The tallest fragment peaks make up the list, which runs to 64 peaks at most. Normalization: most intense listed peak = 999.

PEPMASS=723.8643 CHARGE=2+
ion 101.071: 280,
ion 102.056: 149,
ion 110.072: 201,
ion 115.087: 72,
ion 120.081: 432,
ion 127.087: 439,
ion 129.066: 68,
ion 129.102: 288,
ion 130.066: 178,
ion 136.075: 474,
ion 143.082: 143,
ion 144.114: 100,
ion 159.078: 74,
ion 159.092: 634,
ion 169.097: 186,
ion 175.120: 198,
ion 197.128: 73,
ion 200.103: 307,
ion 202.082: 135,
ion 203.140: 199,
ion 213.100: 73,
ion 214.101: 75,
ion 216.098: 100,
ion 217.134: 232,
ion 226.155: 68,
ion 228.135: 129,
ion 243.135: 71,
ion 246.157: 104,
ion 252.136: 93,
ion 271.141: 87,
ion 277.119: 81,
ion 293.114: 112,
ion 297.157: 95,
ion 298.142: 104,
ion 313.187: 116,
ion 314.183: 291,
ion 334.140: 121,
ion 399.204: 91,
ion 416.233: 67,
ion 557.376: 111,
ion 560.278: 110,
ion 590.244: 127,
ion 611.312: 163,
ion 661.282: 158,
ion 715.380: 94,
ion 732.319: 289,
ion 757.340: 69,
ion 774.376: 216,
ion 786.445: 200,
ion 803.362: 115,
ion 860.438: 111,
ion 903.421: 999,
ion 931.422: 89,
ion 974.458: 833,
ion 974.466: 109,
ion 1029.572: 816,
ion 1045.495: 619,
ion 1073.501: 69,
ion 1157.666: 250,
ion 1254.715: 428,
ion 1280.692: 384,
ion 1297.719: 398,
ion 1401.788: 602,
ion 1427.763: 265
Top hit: AAK(+43.01)PAEYEAAAQIA
Assignment confidence: fair
Lower-ranked matches: (+43.01)-AAKPAEYEAAAQIA (speculative)
Annotation (top candidate): {"903.421": "b8", "974.458": "b9", "1045.495": "b10", "136.075": "imm. Y", "314.183": "b3", "101.071": "imm. Q", "774.376": "b7", "203.140": "y2", "611.312": "b6", "661.282": "PAEYEA internal", "102.056": "imm. E", "143.082": "b2", "590.244": "PAEYE internal", "313.187": "y3-H2O", "298.142": "PAE internal", "297.157": "b3-NH3", "271.141": "AAQ internal", "115.087": "a2"}

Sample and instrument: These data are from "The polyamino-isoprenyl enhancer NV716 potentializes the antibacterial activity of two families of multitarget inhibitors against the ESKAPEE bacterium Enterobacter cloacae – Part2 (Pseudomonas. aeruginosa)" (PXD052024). Sample: Pseudomonas aeruginosa BWHPSA046. Sample conditions: strain: PAO1; material: total cell lysate; extract: streptavidin enrichment of desthiobiotin-clicked proteins. Protein cleavage by trypsin. Spectra from Q Exactive Plus. The software merged each recognised isotope cluster into one peak at charge 1.